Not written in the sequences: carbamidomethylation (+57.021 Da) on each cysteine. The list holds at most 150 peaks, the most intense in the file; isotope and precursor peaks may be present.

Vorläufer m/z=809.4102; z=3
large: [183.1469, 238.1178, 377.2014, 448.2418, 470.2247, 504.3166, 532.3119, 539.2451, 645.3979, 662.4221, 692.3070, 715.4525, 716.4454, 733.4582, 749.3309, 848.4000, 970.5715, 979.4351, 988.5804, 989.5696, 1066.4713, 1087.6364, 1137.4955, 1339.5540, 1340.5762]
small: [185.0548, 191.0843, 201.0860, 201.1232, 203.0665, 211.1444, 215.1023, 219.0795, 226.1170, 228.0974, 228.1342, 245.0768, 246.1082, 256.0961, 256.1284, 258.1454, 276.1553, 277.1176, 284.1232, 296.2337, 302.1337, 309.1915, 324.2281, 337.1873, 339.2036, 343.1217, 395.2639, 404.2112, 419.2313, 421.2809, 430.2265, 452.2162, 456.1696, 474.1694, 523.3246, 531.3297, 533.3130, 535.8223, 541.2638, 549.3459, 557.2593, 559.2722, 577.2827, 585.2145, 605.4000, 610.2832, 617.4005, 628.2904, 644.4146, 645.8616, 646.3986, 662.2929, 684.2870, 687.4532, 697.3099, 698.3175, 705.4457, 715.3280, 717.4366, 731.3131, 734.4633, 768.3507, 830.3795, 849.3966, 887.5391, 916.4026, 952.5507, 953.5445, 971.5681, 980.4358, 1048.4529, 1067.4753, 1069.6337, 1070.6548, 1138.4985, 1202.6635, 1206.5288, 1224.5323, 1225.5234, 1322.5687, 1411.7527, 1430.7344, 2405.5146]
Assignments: 276.1553 y2 +EK, 377.2014 y3 +T, 448.2418 y4 +A, 577.2827 y5 +E, 692.3070 y6 +D, 749.3309 y7 +G, 848.4000 y8 +V, 979.4351 y9 +M, 1066.4713 y10 +S, 1137.4955 y11 +A, 1224.5323 y12 +S, 1339.5540 y13 +D, 226.1170 b2 +QP, 339.2036 b3 +L, 549.3459 b5 +PI, 662.4221 b6 +I, 733.4582 b7 +A, 887.5391 b9 +PG, 988.5804 b10 +T, 1087.6364 b11 +V, 1202.6635 b12 +D, 258.1454 y2-H2O, 430.2265 y4-H2O, 559.2722 y5-H2O, 731.3131 y7-H2O, 830.3795 y8-H2O, 1048.4529 y10-H2O, 1206.5288 y12-H2O, 419.2313 b4-NH3, 531.3297 b5-H2O, 532.3119 b5-NH3, 644.4146 b6-H2O, 645.3979 b6-NH3, 715.4525 b7-H2O, 716.4454 b7-NH3, 970.5715 b10-H2O, 1069.6337 b11-H2O, 1430.7344 b15-NH3, 183.1469 internal PL-CO, 185.0548 internal DS-H2O, 191.0843 internal SM-CO, 201.0860 internal EA, 201.1232 internal TV, 203.0665 internal DS, 211.1444 internal PL, 215.1023 internal VD, 219.0795 internal SM, 228.0974 internal SAS-H2O, 238.1178 internal PGT-H2O, 245.0768 internal DE, 246.1082 internal SAS, 256.1284 internal PGT, 284.1232 internal VDS-H2O, 302.1337 internal VDS, 324.2281 internal LPI, 395.2639 internal PIIA, 421.2809 internal PLPI, 470.2247 internal PGTVD, 557.2593 internal PGTVDS, 605.4000 internal PLPIIA, 533.3130 b5-NH3 13C, 646.3986 b6-NH3 13C, 734.4633 b7 13C, 849.3966 y8 13C, 971.5681 b10-H2O 13C, 980.4358 y9 13C, 1067.4753 y10 13C, 1138.4985 y11 13C
Top hit: QPLPIIAPGTVDSASMVGDEATEK
Confidence: 0.99
Modifications: none
Formula: C104H172N26O38S
Theoretical neutral mass: 2425.2047 Da
Intensity explained: 84%
Bond coverage: 19 of 23
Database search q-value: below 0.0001
Protein: Uncharacterized protein (SMACR_07351, A0A8S8ZNR5)
Taxon: Sordaria macrospora
Residues whose order the peaks leave open: Q1-P2, P4-I5, P8-G9, E23-K24

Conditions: The sample under study is from Sordaria macrospora. Sample conditions: strain: R19027 (wild type); genotype: wild type; genome: PRJNA391581; material: mycelium; time: 7 days; medium: BMM liquid medium; method: trypsin digestion, pH 8. Enzymatic digestion was performed using trypsin.